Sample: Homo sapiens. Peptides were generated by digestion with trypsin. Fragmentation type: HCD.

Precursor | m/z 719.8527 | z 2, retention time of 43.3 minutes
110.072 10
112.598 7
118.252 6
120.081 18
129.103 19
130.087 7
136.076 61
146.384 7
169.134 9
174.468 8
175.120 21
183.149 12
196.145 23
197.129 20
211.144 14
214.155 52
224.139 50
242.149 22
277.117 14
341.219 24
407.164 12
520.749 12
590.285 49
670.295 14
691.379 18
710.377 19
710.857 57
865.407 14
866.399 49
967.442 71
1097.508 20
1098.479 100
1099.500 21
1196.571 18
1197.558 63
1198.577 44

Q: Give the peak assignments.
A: 175.120 -> y1 +R, 590.285 -> y4 +HFM, 866.399 -> y6 +FQ[Deamidated], 967.442 -> y7 +T, 1098.479 -> y8 +M, 1197.558 -> y9 +V, 242.149 -> b2 +QL, 341.219 -> b3 +V, 224.139 -> b2-H2O, 214.155 -> a2, 710.857 -> p-H2O 2+, 277.117 -> internal FQ[Deamidated], 110.072 -> immonium H, 120.081 -> immonium F

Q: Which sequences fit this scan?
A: QLVMTFQ[Deamidated]HFMR 0.99

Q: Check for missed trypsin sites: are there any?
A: There are none.